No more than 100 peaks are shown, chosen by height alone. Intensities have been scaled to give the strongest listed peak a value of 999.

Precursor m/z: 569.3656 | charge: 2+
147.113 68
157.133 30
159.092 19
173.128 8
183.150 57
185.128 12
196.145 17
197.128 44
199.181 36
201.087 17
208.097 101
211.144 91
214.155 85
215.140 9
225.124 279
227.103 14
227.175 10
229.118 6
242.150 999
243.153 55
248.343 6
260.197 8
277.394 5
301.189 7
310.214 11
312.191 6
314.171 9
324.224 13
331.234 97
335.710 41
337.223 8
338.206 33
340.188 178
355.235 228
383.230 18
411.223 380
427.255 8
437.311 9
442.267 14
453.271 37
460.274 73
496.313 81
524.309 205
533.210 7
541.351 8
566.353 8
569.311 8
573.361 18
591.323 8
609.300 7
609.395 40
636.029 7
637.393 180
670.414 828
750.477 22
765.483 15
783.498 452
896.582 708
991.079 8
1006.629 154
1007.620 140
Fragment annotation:
- 147.113: y1
- 260.197: y2
- 331.234: y3
- 460.274: y4
- 573.361: y5
- 670.414: y6
- 335.710: y6++
- 783.498: y7
- 896.582: y8
- 242.150: b2
- 355.235: b3
- 442.267: y4-H2O
- 765.483: y7-H2O
- 1006.629: y9-H2O
- 1007.620: y9-NH3
- 225.124: b2-NH3
- 337.223: b3-H2O
- 338.206: b3-NH3
- 214.155: a2
- 157.133: AI-CO internal
- 183.150: LP-CO internal
- 185.128: AI internal
- 199.181: IL-CO internal
- 201.087: EA internal
- 211.144: LP internal
- 227.175: IL internal
- 314.171: LEA internal
- 340.188: PLE internal
- 411.223: PLEA internal
- 427.255: LEAI internal
- 437.311: ILPL internal
- 453.271: LPLE internal
- 524.309: PLEAI internal
- 243.153: b2 isotope
Proposed sequence: LQILPLEAIK [confident]
PTMs: none
Chemical formula: C54H96N12O14
Calculated monoisotopic mass: 1136.7169 Da
Precursor error: -0.2 ppm
Matched intensity: 89%
Protein's organism: Caenorhabditis elegans
Measured neutral mass: 1136.717 Da
Residues the ladder does not order: L1-Q2

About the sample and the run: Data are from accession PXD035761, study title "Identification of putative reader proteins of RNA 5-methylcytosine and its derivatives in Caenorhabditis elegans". The sample under study is from Caenorhabditis elegans. Conditions of this sample: material: whole worm lysate, RNA bait pulldown; time: gravid adult; medium: NGM plates with E. coli HB101. The protein sample was treated with trypsin for digestion. The mass spectrometer used for acquisition was Q Exactive. The peak lists were processed by MaxQuant, which moves fragments of known charge to their 1+ m/z.